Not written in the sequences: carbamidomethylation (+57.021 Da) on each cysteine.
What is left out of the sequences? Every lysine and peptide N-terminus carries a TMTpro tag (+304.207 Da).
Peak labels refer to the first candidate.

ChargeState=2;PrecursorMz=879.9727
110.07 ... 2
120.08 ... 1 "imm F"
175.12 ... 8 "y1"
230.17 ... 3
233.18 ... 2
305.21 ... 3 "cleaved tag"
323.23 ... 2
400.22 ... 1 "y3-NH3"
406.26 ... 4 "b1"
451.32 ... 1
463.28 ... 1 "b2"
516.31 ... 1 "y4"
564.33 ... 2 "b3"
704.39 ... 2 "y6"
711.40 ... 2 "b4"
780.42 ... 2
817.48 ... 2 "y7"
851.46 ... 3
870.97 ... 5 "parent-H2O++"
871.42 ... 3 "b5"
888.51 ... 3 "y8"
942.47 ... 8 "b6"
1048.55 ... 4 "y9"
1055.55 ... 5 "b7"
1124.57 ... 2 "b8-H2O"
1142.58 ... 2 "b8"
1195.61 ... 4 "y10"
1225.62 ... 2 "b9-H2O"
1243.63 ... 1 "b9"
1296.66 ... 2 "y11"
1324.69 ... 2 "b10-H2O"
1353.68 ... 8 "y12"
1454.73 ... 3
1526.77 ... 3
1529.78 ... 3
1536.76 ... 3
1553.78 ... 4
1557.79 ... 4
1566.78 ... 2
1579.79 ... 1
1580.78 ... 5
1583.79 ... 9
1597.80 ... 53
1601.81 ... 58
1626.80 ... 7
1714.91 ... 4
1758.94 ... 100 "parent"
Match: TGTFCALSTVLER
Probability correct: 99%
PTMs: only the fixed ones
Formula: C70[13C]7H128N18[15N]2O24S
Error: +0.1 ppm
Explained intensity: 51%
Bond coverage: 10 of 12
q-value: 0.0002
Protein match: Receptor-type tyrosine-protein phosphatase alpha (Ptpra, A0A8J8YBN3)
Position in protein: 764-776
Taxon: Rattus norvegicus
Measured neutral mass: 1757.931 Da
Stretches of unproven order: V10-E12

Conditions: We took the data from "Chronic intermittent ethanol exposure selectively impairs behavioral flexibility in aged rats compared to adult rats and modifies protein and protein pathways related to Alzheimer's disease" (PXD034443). In terms of species, the sample is from Rattus norvegicus. Sample conditions: material: hippocampus; time: aged (70 weeks old at start); tmt mix: ethanol gavage and water gavage rats; fraction: 9. Digested with trypsin. Instrument used: Q Exactive HF.